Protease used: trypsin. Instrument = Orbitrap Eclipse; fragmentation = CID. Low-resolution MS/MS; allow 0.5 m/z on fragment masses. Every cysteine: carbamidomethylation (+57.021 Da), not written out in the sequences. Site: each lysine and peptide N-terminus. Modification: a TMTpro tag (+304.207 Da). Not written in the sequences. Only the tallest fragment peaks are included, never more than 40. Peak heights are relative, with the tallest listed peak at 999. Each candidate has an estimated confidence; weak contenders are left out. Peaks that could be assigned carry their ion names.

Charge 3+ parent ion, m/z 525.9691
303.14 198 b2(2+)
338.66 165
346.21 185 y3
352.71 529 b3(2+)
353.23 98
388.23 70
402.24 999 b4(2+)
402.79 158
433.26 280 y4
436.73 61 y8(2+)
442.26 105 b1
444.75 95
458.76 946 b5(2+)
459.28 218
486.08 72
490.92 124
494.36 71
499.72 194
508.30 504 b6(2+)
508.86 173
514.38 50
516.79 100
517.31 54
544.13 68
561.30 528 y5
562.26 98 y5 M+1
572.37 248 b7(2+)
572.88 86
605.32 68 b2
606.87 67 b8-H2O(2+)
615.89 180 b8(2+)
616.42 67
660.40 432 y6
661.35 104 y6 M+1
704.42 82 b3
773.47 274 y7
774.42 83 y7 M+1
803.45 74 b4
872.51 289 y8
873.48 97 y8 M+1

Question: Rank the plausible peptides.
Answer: HYVVLVQSGNR 99%

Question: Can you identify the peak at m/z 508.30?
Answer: The ion b6(2+) accounts for m/z 508.30: the first 6 residues (HYVVLV), charge 2+.

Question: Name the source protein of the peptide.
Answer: Putative DNA-binding protein (KY5_3575c, A0A291QAT3), residues 145 to 155.

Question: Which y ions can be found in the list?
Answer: y3, y4, y5, y6, y7 and y8.

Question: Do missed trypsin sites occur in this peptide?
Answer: Missed cleavages: none.